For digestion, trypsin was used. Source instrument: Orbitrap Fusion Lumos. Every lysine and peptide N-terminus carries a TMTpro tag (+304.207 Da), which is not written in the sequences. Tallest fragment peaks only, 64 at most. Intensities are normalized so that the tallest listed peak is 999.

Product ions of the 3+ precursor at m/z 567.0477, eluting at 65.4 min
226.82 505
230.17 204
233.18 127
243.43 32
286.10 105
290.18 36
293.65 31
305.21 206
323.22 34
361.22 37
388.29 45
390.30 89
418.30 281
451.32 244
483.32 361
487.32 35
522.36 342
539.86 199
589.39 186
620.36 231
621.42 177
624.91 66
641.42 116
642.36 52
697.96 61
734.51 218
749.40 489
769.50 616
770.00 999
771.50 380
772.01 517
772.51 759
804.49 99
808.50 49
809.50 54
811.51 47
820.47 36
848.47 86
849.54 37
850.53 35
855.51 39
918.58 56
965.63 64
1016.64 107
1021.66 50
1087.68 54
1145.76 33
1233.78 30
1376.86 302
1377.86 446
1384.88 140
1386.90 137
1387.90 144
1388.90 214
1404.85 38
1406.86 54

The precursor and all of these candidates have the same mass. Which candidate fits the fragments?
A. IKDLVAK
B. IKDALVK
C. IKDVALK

A; IKDLVAK. Matching b and y ions: 11 for A, 8 for B and 8 for C.

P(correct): 0.99
Ion assignments: 305.21 [intact tag]; 390.30 [a1+]; 418.30 [b1+]; 451.32 [y1+]; 483.32 [b3++]; 522.36 [y2+]; 539.86 [b4++]; 589.39 [b5++]; 621.42 [y3+]; 624.91 [b6++]; 641.42 [y6++]; 734.51 [y4+]; 965.63 [b3+]